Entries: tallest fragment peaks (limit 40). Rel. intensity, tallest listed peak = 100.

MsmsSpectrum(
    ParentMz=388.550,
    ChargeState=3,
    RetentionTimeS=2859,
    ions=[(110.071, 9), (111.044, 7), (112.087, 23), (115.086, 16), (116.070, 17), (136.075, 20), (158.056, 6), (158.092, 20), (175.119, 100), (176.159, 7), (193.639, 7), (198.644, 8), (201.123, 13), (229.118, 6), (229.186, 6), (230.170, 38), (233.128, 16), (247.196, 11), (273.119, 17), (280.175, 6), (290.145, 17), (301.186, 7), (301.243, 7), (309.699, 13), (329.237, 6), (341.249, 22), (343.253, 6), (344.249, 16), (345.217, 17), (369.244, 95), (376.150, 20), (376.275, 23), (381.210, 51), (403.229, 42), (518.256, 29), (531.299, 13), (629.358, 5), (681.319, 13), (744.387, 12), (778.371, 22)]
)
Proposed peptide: (+229.16)-RPYDLDR [very strong]
Modified residues: a TMT 6/10/11-plex tag on the N-terminus; Chemical formula: C48[13C]4H83N14[15N]O15; Cleavages seen: 6 of 6; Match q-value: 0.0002; Observed mass: 1162.628 Da
What each peak is: 175.119 y1; 290.145 y2; 403.229 y3; 518.256 y4; 681.319 y5; 778.371 y6; 193.639 b1^2+; 381.210 b4^2+; 158.092 y1-NH3; 273.119 y2-NH3; 629.358 b3-NH3; 744.387 b4-NH3; 201.123 int DL-CO; 229.118 int DL; 376.150 int PYD; 112.087 imm R-NH3; 136.075 imm Y; 230.170 cleaved tag

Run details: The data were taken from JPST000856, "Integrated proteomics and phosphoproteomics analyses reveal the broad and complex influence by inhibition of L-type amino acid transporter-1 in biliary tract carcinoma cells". Sampled organism(s): Homo sapiens. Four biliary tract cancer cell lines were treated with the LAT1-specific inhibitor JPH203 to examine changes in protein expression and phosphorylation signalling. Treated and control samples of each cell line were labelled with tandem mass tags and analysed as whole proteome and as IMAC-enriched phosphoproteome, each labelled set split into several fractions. The sample: strain: KKU-213; material: biliary tract cancer cells; extract: whole proteome. Cleaved with trypsin. Tandem mass spectra were obtained on Q Exactive.